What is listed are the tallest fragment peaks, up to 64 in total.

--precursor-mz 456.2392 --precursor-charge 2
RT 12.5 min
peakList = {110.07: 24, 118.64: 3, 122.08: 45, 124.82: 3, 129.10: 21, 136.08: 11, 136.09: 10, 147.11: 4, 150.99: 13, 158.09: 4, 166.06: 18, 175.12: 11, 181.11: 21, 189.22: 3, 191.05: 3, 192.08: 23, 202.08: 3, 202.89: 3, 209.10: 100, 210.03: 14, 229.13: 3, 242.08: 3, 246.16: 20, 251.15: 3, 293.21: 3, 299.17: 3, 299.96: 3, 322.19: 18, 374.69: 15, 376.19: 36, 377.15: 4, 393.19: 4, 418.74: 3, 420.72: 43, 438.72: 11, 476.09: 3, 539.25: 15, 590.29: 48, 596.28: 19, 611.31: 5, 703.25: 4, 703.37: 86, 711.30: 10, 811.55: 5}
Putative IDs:
1. AHLNTEAR, probability 99%
Elemental formula: C37H62N14O13; Precursor mass error: +1.9 ppm; From protein: Autism susceptibility gene 2 protein (AUTS2, Q8WXX7); Location: 878-885
Ions assigned: 175.12 = y1, 246.16 = y2, 590.29 = y5, 703.37 = y6, 420.72 = y7²⁺, 209.10 = b2, 322.19 = b3, 158.09 = y1-NH3, 229.13 = y2-NH3, 181.11 = a2, 251.15 = internal-HL, 110.07 = immonium H
Probable co-eluting peptide: GGSDGYGSGR, 2+, precursor 456.69. Ions: 202.08 = b3, 376.19 = y4, 539.25 = y5, 596.28 = y6, 711.30 = y7

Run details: Sample: Homo sapiens. Experimental condition: strain: HEK293T; medium: DMEM with 10% fetal calf serum and 2 mM glutamine; method: Q Exactive, HCD, label-free. Cleavage enzyme: trypsin. Fragmentation | HCD.